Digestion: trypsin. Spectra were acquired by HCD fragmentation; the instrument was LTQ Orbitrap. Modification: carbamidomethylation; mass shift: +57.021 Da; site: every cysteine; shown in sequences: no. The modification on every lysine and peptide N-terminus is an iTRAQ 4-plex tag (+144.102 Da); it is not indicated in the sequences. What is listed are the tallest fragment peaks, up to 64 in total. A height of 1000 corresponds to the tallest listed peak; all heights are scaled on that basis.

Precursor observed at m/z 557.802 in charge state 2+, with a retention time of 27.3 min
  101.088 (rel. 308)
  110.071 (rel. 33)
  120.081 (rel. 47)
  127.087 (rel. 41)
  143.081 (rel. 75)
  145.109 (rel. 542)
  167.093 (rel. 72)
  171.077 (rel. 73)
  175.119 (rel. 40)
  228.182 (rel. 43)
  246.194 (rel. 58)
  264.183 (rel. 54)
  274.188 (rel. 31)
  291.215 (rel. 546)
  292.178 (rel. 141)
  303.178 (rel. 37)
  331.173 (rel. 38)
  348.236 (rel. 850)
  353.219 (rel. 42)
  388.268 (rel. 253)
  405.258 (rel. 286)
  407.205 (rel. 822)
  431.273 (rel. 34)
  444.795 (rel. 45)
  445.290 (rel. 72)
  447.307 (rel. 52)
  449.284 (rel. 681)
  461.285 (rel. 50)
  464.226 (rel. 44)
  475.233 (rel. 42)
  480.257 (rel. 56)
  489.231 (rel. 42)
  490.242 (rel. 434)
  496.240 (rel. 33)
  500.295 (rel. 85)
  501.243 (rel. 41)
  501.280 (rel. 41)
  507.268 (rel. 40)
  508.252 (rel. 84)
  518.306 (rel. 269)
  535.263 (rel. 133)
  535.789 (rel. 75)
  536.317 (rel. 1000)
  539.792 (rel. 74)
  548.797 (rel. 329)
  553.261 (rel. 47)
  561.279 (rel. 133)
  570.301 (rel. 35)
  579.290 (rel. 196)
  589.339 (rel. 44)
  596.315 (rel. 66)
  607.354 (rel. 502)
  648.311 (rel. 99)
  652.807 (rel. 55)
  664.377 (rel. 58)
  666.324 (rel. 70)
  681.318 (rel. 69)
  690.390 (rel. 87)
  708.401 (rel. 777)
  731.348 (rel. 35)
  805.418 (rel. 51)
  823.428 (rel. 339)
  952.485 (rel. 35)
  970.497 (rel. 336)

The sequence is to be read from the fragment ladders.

Neutral precursor mass: 1113.589 Da, from m/z 557.802 at charge 2+.

The y ladder begins at 19.018 (water plus a proton) and is read from the C-terminus:
y1 291.215: +272.197 = K(+144.10)
y2 348.236: +57.021 = G
y3 449.284: +101.048 = T
y4 536.317: +87.033 = S
y5 607.354: +71.037 = A
y6 708.401: +101.047 = T
y7 823.428: +115.027 = D
Difference between MH+ and the last y ion: 291.17 = F with the terminal +144.10

From the N-terminus, the b series, with one proton (1.007) as its origin:
b1 292.178: +291.171 = F with the terminal +144.10
b2 407.205: +115.027 = D
b3 508.252: +101.047 = T
b4 579.290: +71.038 = A
b5 666.324: +87.034 = S
From the final b ion to the full peptide (MH+, water subtracted): 430.26 = a gap of unknown composition

Calculated mass 1113.591 Da; matched peptide FDTASTGK.

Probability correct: 0.99
Assigned peaks: 291.215 [y1] | 348.236 [y2] | 449.284 [y3] | 536.317 [y4] | 607.354 [y5] | 708.401 [y6] | 823.428 [y7] | 292.178 [b1] | 407.205 [b2] | 508.252 [b3] | 579.290 [b4] | 666.324 [b5] | 274.188 [y1-NH3] | 431.273 [y3-H2O] | 518.306 [y4-H2O] | 589.339 [y5-H2O] | 690.390 [y6-H2O] | 805.418 [y7-H2O] | 490.242 [b3-H2O] | 561.279 [b4-H2O] | 648.311 [b5-H2O] | 264.183 [a1] | 480.257 [a3] | 548.797 [precursor-H2O++] | 120.081 [imm F] | 145.109 [tag ion]